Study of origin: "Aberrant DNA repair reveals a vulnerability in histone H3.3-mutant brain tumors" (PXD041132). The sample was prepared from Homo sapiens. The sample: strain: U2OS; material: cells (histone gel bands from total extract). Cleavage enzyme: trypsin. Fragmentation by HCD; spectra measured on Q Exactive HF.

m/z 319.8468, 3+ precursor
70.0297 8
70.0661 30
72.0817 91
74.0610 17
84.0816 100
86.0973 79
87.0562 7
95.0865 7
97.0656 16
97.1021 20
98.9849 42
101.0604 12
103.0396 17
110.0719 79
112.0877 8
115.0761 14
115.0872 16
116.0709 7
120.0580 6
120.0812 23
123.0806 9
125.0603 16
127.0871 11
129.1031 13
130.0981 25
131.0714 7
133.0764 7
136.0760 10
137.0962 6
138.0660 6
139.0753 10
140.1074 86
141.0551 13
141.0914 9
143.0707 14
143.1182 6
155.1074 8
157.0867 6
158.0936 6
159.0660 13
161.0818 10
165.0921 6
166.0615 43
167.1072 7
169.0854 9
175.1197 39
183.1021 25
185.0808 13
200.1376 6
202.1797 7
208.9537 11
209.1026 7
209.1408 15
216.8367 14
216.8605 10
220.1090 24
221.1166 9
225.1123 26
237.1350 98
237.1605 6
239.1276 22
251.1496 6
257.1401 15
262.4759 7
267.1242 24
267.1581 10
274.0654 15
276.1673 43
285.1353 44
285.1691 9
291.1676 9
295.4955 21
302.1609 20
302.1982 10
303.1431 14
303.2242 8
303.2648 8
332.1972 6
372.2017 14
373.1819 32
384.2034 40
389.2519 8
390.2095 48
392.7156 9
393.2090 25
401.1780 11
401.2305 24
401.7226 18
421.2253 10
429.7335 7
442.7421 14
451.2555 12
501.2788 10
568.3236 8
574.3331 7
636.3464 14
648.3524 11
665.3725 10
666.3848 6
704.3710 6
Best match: VHFK[Propionyl]NTR - fairly confident
PTMs: propionylation on K4
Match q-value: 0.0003
Organism: Homo sapiens
What each peak is: {"immonium V": 72.0817, "immonium T": 74.0610, "immonium N": 87.0562, "immonium H": 110.0719, "immonium R-NH3": 112.0877, "immonium F": 120.0812, "y1-NH3": 158.0936, "y1": 175.1197, "a2": 209.1408, "b2": 237.1350, "y2": 276.1673, "y3-H2O": 372.2017, "y3-NH3": 373.1819, "b3": 384.2034, "y3": 390.2095, "y6-NH3++": 421.2253, "y6++": 429.7335, "b4": 568.3236, "y4": 574.3331, "y5-NH3": 704.3710}